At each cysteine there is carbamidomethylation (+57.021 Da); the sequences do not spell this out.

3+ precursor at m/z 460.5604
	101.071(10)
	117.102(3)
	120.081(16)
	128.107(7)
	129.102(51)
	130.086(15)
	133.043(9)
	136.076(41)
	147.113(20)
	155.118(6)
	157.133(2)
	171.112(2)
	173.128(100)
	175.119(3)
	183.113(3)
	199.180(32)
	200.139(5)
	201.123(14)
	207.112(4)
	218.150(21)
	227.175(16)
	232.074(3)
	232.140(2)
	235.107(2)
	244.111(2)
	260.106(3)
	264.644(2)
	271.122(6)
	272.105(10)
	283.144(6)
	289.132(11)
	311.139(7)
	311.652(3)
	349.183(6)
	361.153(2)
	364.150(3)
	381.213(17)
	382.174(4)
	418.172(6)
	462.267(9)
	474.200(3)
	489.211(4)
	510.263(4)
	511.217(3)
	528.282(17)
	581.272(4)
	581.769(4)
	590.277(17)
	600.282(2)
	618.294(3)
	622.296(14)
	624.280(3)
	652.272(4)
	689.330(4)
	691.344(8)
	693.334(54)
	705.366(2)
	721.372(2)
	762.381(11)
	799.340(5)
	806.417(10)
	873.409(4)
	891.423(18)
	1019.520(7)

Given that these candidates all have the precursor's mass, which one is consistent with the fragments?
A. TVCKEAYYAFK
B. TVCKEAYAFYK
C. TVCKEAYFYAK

C, peptide TVCKEAYFYAK.

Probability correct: 0.99
Peak assignments:
  120.081 imm. F
  129.102 y1-H2O
  130.086 y1-NH3
  133.043 imm. C(cam)
  136.076 imm. Y
  147.113 y1
  173.128 a2
  183.113 b2-H2O
  200.139 y2-H2O
  201.123 b2
  207.112 internal AY-CO
  218.150 y2
  235.107 internal AY
  260.106 internal VC
  264.644 y4 2+
  283.144 internal YF-CO
  289.132 internal CK
  311.139 internal YF
  361.153 b3
  364.150 internal EAY
  381.213 y3
  382.174 internal AYF
  418.172 internal CKE
  474.200 internal YFY
  489.211 internal CKEA
  510.263 y8 2+
  511.217 internal EAYF
  528.282 y4
  581.272 y9-H2O 2+
  581.769 b9 2+
  590.277 y9 2+
  600.282 b5-H2O
  618.294 b5
  689.330 b6
  691.344 y5
  762.381 y6
  873.409 y7-H2O
  891.423 y7
  1019.520 y8